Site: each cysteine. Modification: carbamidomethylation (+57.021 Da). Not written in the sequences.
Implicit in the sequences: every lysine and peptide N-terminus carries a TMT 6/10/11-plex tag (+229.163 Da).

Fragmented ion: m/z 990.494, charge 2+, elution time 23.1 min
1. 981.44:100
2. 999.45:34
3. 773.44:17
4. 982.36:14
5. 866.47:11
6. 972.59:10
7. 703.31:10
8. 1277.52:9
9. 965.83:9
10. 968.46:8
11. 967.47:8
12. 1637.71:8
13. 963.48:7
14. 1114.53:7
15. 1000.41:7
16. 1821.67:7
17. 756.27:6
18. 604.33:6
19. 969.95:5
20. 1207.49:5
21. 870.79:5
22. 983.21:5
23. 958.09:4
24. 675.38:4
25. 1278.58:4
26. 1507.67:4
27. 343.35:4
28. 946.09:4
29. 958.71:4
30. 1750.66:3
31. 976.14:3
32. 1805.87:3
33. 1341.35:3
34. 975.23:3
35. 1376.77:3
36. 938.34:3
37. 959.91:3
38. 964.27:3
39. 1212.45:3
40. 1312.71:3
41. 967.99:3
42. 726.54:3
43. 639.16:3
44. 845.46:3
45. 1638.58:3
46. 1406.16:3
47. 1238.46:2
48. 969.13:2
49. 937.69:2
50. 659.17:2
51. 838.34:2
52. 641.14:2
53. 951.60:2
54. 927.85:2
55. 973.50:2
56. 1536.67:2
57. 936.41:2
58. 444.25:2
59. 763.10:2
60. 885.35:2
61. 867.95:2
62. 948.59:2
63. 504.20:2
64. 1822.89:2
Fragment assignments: 773.44 -> y7; 999.45 -> y9; 1114.53 -> y10; 1277.52 -> y11; 1376.77 -> y12; 1536.67 -> y13; 1637.71 -> y14; 343.35 -> b1; 444.25 -> b2; 604.33 -> b3; 703.31 -> b4; 866.47 -> b5; 1207.49 -> b8; 1507.67 -> b11; 1805.87 -> b14; 756.27 -> y7-NH3; 885.35 -> y8-NH3; 963.48 -> b6-H2O; 675.38 -> a4; 1000.41 -> y9 iso1; 1278.58 -> y11 iso1; 1638.58 -> y14 iso1
Leading candidate: ITCVYDPENGENIAR [99%]
Mods: only the fixed ones | Molecular formula: C81[13C]4H135N22[15N]O29S | Monoisotopic mass: 1978.9621 Da | Intensity explained: 38% | Bond coverage: 9 of 14 | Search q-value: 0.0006 | Protein: 2,7-anhydro-N-acetylneuraminate hydratase (nanY, P39353) | Protein positions: 28-42 | Species: Escherichia coli

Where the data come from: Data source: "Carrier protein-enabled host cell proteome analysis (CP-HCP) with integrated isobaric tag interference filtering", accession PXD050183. The biological source of the sample is Escherichia coli. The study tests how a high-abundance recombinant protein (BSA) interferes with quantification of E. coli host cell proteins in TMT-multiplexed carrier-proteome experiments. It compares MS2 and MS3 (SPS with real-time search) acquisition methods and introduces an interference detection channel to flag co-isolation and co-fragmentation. The sample: strain: DH5-alpha; material: cell lysate digest; medium: LB broth. Digestion protease: trypsin. Instrument: Orbitrap Fusion, CID. Expect fragment mass errors of up to 0.5 m/z.